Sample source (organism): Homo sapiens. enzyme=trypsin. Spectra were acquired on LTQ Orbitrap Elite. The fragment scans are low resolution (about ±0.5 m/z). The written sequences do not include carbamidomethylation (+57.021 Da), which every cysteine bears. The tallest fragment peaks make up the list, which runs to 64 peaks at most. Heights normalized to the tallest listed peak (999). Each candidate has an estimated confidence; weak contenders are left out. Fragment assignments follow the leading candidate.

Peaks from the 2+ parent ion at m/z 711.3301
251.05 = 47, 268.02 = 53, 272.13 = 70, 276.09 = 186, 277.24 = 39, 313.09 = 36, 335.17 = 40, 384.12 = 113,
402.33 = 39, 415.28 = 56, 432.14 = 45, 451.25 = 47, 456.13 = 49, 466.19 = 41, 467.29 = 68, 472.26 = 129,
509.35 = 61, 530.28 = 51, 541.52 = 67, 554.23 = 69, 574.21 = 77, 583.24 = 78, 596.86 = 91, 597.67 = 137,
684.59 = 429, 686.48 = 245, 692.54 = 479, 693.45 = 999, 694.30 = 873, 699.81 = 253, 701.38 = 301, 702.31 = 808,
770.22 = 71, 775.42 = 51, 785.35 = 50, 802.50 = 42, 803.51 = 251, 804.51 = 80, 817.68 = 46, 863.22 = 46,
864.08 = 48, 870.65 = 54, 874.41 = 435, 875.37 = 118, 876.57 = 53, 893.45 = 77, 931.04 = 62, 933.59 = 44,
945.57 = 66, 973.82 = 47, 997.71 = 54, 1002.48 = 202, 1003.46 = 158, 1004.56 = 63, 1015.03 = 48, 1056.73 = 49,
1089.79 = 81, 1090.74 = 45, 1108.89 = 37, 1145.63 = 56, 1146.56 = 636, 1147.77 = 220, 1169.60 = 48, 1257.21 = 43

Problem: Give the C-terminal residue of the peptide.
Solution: Arginine, written R.

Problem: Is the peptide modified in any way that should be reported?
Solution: Affirmative: a heavy SILAC label on R14.

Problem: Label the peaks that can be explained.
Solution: y2 (272.13), b2 (276.09), y3-NH3 (384.12), y4 (472.26), b6-H2O (530.28), y7-H2O (785.35), y7 (803.51), y7 isotope (804.51), y8 (874.41), y8 isotope (875.37), y9 (945.57), y10 (1002.48), y12 (1146.56)

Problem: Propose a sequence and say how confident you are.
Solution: FQGSGAATETAESR(+10.01)
Chance of being right: 99%

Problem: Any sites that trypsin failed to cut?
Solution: Missed cleavages: none.

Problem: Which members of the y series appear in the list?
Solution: y2, y4, y7, y8, y9, y10 and y12.